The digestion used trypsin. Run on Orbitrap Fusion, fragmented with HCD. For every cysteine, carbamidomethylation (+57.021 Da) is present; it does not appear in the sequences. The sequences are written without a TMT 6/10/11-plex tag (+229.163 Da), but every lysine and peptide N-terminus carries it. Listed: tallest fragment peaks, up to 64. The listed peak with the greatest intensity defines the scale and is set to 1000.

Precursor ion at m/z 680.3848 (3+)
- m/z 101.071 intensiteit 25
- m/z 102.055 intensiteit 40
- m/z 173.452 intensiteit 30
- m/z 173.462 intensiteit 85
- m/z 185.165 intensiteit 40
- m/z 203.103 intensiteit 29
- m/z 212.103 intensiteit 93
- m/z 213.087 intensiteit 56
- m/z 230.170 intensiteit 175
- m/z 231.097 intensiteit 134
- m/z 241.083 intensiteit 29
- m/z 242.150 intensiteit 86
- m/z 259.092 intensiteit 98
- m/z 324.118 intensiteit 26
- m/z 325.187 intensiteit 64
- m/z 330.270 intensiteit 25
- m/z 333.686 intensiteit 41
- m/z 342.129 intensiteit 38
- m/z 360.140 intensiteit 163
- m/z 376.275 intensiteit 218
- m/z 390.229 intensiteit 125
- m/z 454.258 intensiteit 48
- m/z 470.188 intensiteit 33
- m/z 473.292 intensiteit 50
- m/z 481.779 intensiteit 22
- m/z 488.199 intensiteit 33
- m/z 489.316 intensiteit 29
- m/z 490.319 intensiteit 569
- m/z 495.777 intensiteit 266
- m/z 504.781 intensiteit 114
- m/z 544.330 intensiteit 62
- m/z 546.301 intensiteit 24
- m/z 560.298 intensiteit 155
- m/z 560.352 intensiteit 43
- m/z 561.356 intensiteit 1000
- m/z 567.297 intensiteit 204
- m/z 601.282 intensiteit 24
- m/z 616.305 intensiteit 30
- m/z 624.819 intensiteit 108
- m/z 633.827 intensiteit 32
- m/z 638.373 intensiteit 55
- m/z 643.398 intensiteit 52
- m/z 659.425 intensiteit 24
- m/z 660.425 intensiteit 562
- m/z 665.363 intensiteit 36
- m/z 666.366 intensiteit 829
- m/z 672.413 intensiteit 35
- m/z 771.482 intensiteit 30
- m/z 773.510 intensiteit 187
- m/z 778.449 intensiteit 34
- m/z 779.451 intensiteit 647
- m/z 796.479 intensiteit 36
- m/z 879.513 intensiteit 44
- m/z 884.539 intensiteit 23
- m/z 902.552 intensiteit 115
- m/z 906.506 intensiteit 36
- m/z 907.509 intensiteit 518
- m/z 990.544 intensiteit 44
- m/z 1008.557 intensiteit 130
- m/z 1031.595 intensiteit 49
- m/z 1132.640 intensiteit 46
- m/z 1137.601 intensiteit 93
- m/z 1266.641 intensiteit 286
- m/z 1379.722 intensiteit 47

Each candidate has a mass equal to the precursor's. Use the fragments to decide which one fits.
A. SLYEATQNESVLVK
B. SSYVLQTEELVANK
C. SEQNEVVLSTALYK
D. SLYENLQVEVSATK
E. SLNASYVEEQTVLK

Choose B, SSYVLQTEELVANK.

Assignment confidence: firm
Assigned peaks: {"immonium Q": 101.071, "immonium E": 102.055, "internal-TE-CO": 203.103, "internal-TE-H2O": 213.087, "tag ion": 230.170, "internal-TE": 231.097, "internal-EE-H2O": 241.083, "internal-LQ": 242.150, "internal-EE": 259.092, "internal-TEE-H2O": 342.129, "internal-TEE": 360.140, "y1": 376.275, "y2-NH3": 473.292, "internal-QTEE": 488.199, "y2": 490.319, "y3-NH3": 544.330, "y3": 561.356, "b3": 567.297, "a4": 638.373, "y4-NH3": 643.398, "y4": 660.425, "b4": 666.366, "y5": 773.510, "b5": 779.451, "a6": 879.513, "y6-H2O": 884.539, "y6": 902.552, "b6": 907.509, "b7-H2O": 990.544, "b7": 1008.557, "y7": 1031.595, "y8": 1132.640, "b8": 1137.601, "b9": 1266.641, "b10": 1379.722}